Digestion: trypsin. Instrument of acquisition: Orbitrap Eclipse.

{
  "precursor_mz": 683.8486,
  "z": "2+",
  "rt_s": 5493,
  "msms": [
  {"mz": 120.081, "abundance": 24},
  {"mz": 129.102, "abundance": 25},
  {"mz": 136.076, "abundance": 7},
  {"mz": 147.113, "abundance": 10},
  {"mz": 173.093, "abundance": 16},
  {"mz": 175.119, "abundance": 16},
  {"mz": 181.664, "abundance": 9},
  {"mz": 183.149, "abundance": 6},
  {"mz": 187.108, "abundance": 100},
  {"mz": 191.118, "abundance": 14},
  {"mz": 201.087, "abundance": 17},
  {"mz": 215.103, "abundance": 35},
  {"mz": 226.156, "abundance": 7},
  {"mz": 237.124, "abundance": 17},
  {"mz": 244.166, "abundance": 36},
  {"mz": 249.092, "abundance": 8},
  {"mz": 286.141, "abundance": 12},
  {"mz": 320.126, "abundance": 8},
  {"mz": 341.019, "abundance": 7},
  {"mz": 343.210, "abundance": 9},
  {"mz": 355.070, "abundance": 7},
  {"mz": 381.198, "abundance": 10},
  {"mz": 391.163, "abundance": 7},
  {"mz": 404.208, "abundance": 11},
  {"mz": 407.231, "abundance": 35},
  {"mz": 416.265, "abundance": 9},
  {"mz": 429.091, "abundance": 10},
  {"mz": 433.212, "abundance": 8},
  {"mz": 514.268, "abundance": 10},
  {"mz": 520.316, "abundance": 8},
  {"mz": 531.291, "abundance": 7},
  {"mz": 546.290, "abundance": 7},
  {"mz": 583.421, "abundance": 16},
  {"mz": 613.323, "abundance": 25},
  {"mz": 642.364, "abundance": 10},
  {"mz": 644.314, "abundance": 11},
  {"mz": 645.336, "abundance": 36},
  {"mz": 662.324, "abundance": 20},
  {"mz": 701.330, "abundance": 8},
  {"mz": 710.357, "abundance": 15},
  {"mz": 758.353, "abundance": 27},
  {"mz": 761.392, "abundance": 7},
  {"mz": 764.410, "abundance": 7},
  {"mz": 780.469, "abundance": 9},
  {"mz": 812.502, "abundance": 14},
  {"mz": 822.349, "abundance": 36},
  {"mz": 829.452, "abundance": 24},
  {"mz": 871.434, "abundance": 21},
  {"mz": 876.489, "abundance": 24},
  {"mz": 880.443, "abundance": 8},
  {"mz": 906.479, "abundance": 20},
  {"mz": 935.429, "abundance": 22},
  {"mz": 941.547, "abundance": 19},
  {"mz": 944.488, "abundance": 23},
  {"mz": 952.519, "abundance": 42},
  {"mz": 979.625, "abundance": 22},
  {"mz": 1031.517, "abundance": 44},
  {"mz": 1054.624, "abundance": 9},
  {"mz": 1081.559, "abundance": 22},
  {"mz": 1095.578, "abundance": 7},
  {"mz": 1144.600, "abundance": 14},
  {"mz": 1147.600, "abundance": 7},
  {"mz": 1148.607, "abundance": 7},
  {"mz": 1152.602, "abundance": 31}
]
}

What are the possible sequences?
DVAEGDFLIYPK - 0.99

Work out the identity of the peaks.
imm. F 120.081
y1-H2O 129.102
imm. Y 136.076
y1 147.113
a2 187.108
b2 215.103
y2-H2O 226.156
y2 244.166
b3 286.141
int GDF 320.126
y3 407.231
int GDFL 433.212
y4 520.316
y6 780.469
y8 952.519
y9 1081.559
y10 1152.602

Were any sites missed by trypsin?
It has none.

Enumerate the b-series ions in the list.
b2 and b3.

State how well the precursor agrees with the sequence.
Since the calculated m/z is 683.8481, the error works out to +0.7 ppm.